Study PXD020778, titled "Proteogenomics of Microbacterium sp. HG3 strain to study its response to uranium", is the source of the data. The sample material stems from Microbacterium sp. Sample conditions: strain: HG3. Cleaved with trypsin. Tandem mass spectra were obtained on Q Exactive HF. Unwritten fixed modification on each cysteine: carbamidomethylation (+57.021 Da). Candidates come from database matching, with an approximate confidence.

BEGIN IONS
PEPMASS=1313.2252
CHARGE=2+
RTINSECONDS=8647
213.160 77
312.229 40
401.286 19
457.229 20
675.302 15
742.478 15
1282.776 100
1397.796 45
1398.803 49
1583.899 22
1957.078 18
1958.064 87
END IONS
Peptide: VLVLDEPFESVDPVSSAVILDILR
Est. probability: 0.90
Modified residues: none | Elemental formula: C120H197N27O38 | Mass error: +1.7 ppm | Bonds covered: 8 of 23 | Order not fixed by the main ion series: V1-L2, L4-E6, P7-E9, S10-V11, P13-V18, I19-D21, I22-R24
Annotated peaks: {"1282.776": "y12", "213.160": "b2", "1398.803": "y13 isotope", "1397.796": "y13", "312.229": "b3", "1583.899": "y15", "457.229": "internal VLDE", "401.286": "y3", "1957.078": "y18", "742.478": "y6", "675.302": "internal PFESVD"}